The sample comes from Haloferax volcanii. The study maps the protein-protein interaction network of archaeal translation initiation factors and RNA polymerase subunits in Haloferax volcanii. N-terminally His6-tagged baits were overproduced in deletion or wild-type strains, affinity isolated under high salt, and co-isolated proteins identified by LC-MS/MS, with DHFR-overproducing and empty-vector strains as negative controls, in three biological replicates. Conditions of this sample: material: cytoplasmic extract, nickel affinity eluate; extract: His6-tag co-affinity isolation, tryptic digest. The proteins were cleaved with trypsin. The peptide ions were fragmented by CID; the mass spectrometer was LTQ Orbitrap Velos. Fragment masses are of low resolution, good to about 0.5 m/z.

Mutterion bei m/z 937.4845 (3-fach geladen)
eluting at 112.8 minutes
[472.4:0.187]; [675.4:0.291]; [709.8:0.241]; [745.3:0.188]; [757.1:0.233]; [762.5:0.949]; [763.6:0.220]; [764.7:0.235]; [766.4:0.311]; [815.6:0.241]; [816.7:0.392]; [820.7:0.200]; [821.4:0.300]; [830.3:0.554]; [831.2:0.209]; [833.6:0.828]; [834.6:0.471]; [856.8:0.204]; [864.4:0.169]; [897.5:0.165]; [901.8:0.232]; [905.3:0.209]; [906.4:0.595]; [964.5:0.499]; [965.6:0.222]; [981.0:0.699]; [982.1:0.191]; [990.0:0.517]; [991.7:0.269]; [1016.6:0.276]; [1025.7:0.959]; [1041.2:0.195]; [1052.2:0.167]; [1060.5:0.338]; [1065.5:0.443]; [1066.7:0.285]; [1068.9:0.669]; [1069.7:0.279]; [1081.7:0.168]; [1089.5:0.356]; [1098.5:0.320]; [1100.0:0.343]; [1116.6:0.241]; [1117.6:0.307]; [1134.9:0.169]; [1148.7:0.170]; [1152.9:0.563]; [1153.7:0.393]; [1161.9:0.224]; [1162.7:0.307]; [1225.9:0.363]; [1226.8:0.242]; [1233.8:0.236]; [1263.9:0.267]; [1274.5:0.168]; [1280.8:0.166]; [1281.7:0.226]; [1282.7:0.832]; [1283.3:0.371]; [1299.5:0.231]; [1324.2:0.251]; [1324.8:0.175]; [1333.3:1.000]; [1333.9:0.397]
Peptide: TLNGLVEEGKVNYLGASTMASWQLTK [0.99]
Modified residues: none
Chemical formula: C124H200N32O40S
Intensity explained: 31%
Neutral mass: 2809.432 Da
Fragment ions: y6 = 762.5, y7 = 833.6, b21(2+) = 1068.9, b16(2+) = 830.3, y8 = 964.5, y7 iso1 = 834.6, y9 = 1065.5, b23(2+) = 1225.9, b14(2+) = 766.4, y5 = 675.4, y9 iso1 = 1066.7, b14-H2O(2+) = 757.1, b22(2+) = 1161.9, y8 iso1 = 965.6, y6 iso1 = 763.6, y4-NH3 = 472.4, y12 = 1280.8